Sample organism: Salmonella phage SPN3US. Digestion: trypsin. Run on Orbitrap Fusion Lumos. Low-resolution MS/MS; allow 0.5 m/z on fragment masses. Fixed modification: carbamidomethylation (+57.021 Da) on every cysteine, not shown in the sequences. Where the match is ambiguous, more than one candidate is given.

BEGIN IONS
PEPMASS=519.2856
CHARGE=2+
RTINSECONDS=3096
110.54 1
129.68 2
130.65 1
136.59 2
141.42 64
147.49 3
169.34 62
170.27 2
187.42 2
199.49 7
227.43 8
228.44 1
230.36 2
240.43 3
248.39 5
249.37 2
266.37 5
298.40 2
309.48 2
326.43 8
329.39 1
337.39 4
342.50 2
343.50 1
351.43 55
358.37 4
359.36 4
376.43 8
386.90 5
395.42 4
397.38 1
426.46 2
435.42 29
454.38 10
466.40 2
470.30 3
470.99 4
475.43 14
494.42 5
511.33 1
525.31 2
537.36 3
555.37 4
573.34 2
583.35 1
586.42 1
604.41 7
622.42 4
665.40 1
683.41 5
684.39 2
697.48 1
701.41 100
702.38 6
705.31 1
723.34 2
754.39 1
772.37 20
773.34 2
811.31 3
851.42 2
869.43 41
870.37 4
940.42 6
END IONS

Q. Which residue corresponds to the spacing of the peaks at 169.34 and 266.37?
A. It works out to 97.03, which fits proline (P) (residue mass 97.05).

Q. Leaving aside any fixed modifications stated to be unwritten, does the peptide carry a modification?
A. No, there is none to report.

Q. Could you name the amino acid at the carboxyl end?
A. K, lysine.

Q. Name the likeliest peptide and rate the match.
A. PAPAPEVQTK (very strong, 99%)

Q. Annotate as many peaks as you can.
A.
a2: 141.42
b2: 169.34
b3: 266.37
b4: 337.39
y6++: 351.43
y3-H2O: 358.37
y3-NH3: 359.36
y3: 376.43
y7++: 386.90
y8++: 435.42
y9++: 470.99
y4: 475.43
y5: 604.41
y6-H2O: 683.41
y6: 701.41
y6 13C: 702.38
y7: 772.37
y7 13C: 773.34
y8: 869.43
y8 13C: 870.37

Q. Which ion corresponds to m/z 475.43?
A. m/z 475.43 corresponds to y4, i.e. the last 4 residues (VQTK), charge 1+.

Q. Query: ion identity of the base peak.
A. The ion at m/z 701.41 is y6, corresponding to the last 6 residues (PEVQTK), charge 1+.

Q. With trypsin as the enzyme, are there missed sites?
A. No missed cleavages.